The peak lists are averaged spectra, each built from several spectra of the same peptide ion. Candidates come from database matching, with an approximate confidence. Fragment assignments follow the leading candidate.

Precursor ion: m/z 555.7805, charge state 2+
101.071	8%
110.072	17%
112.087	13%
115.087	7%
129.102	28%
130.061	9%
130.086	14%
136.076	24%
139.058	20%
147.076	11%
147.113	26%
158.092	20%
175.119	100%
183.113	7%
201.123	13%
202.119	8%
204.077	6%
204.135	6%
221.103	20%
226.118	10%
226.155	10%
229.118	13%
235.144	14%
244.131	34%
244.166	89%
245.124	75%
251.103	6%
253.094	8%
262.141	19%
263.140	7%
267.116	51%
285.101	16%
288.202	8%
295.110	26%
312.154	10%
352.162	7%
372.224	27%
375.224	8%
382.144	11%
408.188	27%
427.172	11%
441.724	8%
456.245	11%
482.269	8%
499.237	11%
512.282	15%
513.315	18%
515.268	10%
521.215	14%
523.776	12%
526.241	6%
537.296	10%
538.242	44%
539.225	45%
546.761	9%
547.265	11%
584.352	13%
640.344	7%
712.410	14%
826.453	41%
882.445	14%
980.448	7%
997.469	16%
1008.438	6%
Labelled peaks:
ion	m/z
immonium Q	101.07
immonium H	110.07
y1-H2O	129.10
y1-NH3	130.09
y1	147.11
a2	201.12
b2	229.12
y2-H2O	244.13
y2	262.14
y2 13C	263.14
y3	375.22
y7++	441.72
y8++	499.24
y4	512.28
parent-NH3++	547.27
y5	640.34
y7	882.45
y8-NH3	980.45
y8	997.47
Best match: LDNQQHIDK [99%]
Mods: none
Molecular formula: C46H75N15O17
Monoisotopic mass: 1109.5465 Da
Share of listed intensity explained: 23%
Bonds covered: 7 of 8

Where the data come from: The sample is from Escherichia coli. The fragments were produced by HCD.